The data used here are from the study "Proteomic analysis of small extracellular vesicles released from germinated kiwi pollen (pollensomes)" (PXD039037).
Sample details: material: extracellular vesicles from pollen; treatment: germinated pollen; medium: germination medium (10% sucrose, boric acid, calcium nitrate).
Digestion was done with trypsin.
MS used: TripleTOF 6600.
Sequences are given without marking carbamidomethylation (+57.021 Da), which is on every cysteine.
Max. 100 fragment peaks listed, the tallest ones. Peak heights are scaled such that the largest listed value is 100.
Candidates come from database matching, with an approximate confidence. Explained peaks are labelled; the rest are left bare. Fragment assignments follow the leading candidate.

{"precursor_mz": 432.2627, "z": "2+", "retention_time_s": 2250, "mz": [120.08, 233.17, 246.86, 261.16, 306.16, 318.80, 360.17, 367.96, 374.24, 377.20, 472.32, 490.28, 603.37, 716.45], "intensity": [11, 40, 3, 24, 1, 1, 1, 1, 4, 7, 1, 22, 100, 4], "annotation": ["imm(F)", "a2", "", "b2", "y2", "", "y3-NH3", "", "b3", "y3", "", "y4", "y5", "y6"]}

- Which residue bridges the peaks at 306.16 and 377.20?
  The separation is 71.04, consistent with alanine (A) at residue mass 71.04.

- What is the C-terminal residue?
  R, arginine.

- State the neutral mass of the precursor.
  862.511 Da, where the mass equals 2 times (m/z − 1.00728).

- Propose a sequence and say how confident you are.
  FILLAMR
ID confidence: confident, 99%
Alternative assignments: n/a